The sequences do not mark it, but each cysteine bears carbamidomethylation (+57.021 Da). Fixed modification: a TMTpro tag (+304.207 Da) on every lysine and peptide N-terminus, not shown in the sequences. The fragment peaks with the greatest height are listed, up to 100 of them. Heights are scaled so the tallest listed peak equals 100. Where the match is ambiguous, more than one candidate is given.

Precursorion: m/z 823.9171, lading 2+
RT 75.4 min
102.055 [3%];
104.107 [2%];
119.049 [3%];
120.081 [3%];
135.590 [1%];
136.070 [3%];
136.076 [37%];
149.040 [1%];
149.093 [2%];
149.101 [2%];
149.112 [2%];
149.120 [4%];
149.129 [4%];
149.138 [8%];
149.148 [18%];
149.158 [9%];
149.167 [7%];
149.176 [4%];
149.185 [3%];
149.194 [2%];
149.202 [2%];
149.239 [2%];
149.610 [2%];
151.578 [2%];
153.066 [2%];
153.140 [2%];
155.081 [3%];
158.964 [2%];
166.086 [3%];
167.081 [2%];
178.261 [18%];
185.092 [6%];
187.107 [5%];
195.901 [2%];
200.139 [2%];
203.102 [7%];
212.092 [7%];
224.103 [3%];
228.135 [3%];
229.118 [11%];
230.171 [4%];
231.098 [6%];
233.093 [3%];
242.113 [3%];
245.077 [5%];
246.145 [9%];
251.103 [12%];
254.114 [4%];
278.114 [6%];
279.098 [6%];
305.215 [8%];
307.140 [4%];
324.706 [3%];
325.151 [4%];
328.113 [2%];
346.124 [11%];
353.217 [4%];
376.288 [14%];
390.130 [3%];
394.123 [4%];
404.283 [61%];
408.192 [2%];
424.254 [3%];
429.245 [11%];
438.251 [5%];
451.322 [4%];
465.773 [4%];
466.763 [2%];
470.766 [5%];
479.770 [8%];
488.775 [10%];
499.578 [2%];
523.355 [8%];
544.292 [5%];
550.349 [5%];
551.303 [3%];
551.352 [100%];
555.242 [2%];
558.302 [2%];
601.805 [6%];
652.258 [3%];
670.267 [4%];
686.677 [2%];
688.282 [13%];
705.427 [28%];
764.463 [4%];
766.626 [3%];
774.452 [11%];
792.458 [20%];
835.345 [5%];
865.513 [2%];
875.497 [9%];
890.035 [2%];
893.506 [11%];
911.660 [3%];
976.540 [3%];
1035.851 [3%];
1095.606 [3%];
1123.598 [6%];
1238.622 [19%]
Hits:
* VFPGSTTEDYNL	confident
Modifications: only the fixed ones | Bonds covered: 8 of 11 | Taxon: Mus musculus
Peaks accounted for: imm. E at 102.055, imm. F at 120.081, imm. Y at 136.076, int PG at 155.081, int TT-18 at 185.092, int TT at 203.102, int PGS-18 at 224.103, y2-18 at 228.135, y2-17 at 229.118, int TE at 231.098, int PGS at 242.113, int ED at 245.077, y2 at 246.145, int DY-28 at 251.103, int YN at 278.114, int DY at 279.098, tag ion at 305.215, int TED-18 at 328.113, int TED at 346.124, a1 at 376.288, b1 at 404.283, a2 at 523.355, b2 at 551.352, b4 at 705.427, a5 at 764.463, b5-18 at 774.452, b5 at 792.458, a6 at 865.513, b6-18 at 875.497, b6 at 893.506, b7-18 at 976.540, a8 at 1095.606, b8 at 1123.598, b9 at 1238.622

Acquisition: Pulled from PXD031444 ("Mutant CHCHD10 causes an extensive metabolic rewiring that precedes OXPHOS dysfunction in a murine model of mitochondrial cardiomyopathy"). In terms of species, the sample is from Mus musculus. Conditions of this sample: material: heart. The proteins were cleaved with trypsin. MS instrument: Orbitrap Fusion Lumos | fragmentation: HCD.